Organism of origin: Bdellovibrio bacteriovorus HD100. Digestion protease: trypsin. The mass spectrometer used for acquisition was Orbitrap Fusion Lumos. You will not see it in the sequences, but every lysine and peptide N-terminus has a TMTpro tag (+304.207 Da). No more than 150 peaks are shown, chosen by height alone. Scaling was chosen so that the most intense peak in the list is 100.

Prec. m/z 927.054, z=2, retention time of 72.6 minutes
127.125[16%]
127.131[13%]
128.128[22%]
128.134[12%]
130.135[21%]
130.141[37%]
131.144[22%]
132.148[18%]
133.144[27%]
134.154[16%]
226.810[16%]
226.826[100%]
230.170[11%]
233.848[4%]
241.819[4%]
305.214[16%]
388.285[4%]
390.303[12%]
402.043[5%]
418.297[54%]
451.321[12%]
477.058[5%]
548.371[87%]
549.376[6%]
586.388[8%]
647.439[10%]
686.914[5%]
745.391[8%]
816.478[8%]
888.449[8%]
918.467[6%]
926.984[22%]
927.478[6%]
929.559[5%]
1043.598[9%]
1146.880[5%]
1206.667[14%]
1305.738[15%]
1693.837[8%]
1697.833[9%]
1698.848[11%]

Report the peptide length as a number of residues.
It has 11 residues.

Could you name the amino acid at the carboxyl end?
Lysine, i.e. K.

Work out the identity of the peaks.
* 451.321 = y1
* 548.371 = y2
* 647.439 = y3
* 418.297 = b1
* 586.388 = b3
* 816.478 = b5
* 929.559 = b6
* 1043.598 = b7
* 1206.667 = b8
* 1305.738 = b9
* 390.303 = a1
* 305.214 = intact tag
* 127.125 = tag reporter
* 127.131 = tag reporter
* 128.128 = tag reporter
* 128.134 = tag reporter
* 130.135 = tag reporter
* 130.141 = tag reporter
* 131.144 = tag reporter
* 132.148 = tag reporter
* 133.144 = tag reporter
* 134.154 = tag reporter
* 549.376 = y2 isotope

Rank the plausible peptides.
#1 LPAETINYVPK, 0.99

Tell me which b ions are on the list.
b1, b3, b5, b6, b7, b8 and b9.

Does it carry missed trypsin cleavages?
No, none.